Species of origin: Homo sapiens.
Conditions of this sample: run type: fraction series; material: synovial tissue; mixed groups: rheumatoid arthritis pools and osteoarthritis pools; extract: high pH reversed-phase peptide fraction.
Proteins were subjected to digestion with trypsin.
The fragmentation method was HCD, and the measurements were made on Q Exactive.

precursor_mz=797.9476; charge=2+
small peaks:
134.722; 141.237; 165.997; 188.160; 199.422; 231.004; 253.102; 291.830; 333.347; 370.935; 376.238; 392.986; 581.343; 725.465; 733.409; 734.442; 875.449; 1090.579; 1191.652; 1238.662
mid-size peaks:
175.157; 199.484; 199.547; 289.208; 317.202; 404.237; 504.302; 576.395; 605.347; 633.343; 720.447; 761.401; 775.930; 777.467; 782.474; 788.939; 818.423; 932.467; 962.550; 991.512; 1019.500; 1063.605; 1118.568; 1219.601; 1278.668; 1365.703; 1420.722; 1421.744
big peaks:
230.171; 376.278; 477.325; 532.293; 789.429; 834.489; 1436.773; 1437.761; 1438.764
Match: (+229.16)-SSQTQGGGSVTK(+229.16)
Confidence: 99%
Modified residues: a TMT 6/10/11-plex tag on the N-terminus and a TMT 6/10/11-plex tag on K12
Molecular formula: C60[13C]8H117N17[15N]2O24
Error: +4.9 ppm
Bonds covered: 11 of 11
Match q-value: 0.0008
Protein: Prelamin-A/C (LMNA, P02545)
Protein's organism: Homo sapiens
Precursor neutral mass: 1593.881 Da
Specificity: one end was not made by the enzyme
Stretches of unproven order: none
Fragment matches: 230.17 [intact tag], 289.21 [a1], 317.20 [b1], 376.24 [a2], 376.28 [y1], 404.24 [b2], 477.33 [y2], 504.30 [a3], 532.29 [b3], 576.40 [y3], 605.35 [a4], 633.34 [b4], 720.45 [y5], 733.41 [a5], 761.40 [b5], 777.47 [y6], 788.94 [precursor-H2O++], 789.43 [precursor-NH3++], 818.42 [b6], 834.49 [y7], 875.45 [b7], 932.47 [b8], 962.55 [y8], 1019.50 [b9], 1063.61 [y9], 1090.58 [a10], 1118.57 [b10], 1191.65 [y10], 1219.60 [b11]